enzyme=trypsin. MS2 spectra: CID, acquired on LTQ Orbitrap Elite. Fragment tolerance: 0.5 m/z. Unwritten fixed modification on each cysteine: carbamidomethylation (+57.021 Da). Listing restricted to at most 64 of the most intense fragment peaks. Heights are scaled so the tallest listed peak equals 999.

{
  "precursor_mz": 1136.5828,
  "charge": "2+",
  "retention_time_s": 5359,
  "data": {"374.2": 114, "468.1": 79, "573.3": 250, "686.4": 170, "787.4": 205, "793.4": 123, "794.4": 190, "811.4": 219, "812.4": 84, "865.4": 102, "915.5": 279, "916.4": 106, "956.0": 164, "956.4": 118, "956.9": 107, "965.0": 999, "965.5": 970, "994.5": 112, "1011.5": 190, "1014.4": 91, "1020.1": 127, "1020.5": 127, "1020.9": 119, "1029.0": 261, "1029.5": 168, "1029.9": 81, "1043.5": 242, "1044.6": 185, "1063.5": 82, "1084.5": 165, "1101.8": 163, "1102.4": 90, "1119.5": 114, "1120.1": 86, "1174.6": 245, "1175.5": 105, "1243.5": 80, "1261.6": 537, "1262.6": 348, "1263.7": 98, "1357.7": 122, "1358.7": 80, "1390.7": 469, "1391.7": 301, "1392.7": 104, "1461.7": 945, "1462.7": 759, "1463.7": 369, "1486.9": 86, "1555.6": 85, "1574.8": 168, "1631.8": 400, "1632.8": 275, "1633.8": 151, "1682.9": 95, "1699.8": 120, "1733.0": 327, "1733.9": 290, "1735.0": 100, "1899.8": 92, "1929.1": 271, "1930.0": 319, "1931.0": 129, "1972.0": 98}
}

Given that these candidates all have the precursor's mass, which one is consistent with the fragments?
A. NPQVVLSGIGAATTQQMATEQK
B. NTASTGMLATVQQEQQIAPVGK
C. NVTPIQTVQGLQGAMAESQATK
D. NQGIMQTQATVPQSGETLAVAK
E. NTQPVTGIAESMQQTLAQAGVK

It's E: NTQPVTGIAESMQQTLAQAGVK. Matched b and y fragment ions: 3 for A, 3 for B, 2 for C, 2 for D and 20 for E.

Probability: 99%
Assignments: y4 374.2, y6 573.3, y7 686.4, y8 787.4, y9 915.5, y10 1043.5, y11 1174.6, y12 1261.6, y13 1390.7, y14 1461.7, y15 1574.8, y16 1631.8, y17 1733.0, y19 1929.1, y19++ 965.0, y20++ 1029.0, b8 811.4, b10 1011.5, b13 1357.7, b16 1699.8, y12-H2O 1243.5, y19-H2O++ 956.0, y20-H2O++ 1020.1, b8-H2O 793.4, b8-NH3 794.4, b9-NH3 865.4, b10-NH3 994.5, b8 isotope 812.4, y9 isotope 916.4, y10 isotope 1044.6, y11 isotope 1175.5, y12 isotope 1262.6, b13 isotope 1358.7, y13 isotope 1391.7, y14 isotope 1462.7, y16 isotope 1632.8, y17 isotope 1733.9, y19 isotope 1930.0